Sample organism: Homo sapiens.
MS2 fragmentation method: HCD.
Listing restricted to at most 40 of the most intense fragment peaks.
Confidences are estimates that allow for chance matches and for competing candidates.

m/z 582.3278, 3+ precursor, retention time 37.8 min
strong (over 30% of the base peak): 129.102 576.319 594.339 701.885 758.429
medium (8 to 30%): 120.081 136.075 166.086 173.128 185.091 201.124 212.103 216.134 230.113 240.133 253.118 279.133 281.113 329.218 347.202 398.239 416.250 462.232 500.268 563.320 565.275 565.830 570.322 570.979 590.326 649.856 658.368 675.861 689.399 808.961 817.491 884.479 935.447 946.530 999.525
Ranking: {"QTISQGAIEKVKDATR": 0.90}
Molecular formula: C73H129N23O26 | Theoretical neutral mass: 1743.9479 Da | Precursor mass error: +7.8 ppm | Bond coverage: 12 of 15 | Protein match: Carbamoyl-phosphate synthase [ammonia], mitochondrial (CPS1, P31327) | Residues: 1213-1228 | Order taken from the database: A7-I8, A14-R16
Matched peaks: 576.32 (precursor-H2O^3+), 701.89 (y13^2+), 594.34 (y11^2+), 758.43 (y14^2+), 658.37 (y12^2+), 590.33 (y5), 689.40 (y6), 649.86 (y12-NH3^2+), 201.12 (internal-IS), 230.11 (b2), 817.49 (y7), 212.10 (b2-H2O), 946.53 (y8), 565.83 (y10^2+), 347.20 (y3), 462.23 (y4), 808.96 (y15^2+), 173.13 (internal-IS-CO)